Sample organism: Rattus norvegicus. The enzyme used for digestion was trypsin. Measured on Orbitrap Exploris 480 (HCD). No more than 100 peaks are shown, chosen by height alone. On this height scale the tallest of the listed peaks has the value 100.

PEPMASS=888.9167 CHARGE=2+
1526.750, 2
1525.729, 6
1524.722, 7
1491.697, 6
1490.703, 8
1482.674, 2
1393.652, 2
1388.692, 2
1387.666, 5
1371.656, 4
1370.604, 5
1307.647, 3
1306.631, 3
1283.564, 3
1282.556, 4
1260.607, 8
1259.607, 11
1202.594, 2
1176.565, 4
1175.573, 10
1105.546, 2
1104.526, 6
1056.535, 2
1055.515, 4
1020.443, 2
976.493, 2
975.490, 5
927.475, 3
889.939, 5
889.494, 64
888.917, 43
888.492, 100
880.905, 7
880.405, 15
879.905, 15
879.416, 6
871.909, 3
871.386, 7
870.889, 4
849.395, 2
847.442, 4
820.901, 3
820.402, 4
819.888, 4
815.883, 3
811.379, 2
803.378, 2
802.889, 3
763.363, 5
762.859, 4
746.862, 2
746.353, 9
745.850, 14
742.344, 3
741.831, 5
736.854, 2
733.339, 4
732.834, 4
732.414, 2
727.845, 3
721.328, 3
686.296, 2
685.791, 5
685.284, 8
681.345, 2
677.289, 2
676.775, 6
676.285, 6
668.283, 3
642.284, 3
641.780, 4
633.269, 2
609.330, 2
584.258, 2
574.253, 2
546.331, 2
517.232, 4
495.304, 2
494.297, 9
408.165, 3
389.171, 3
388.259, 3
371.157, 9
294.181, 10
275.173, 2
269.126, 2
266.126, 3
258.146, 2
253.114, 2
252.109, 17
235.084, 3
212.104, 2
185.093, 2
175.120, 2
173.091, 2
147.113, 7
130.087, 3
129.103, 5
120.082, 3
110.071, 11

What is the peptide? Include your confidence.
ATNPSMAEQDWSAIQK
Confidence: 0.99

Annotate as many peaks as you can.
129.103	y(1)-H2O
130.087	y(1)-NH3
147.113	y(1)
173.091	b(2)
258.146	y(2)-NH3
269.126	b(3)-H2O
275.173	y(2)
388.259	y(3)
546.331	y(5)
584.258	b(6)-H2O
732.414	y(6)
736.854	y(13)-H2O++
745.850	y(13)++
746.353	y(13)++ 13C
802.889	y(14)++
847.442	y(7)
879.905	p-H2O++
880.405	p-H2O++ 13C
880.905	p-H2O++ 13C2
888.917	p++
975.490	y(8)
976.493	y(8) 13C
1104.526	y(9)
1175.573	y(10)
1306.631	y(11)
1393.652	y(12)
1490.703	y(13)
1491.697	y(13) 13C

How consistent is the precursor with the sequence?
Calculated m/z 888.9147 implies an error of +2.2 ppm.

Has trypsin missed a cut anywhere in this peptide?
No.

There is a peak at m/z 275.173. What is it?
Peak m/z 275.173 -> y(2): the last 2 residues (QK), charge 1+.

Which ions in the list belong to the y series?
y1, y2, y3, y5, y6, y7, y8, y9, y10, y11, y12, y13 and y14.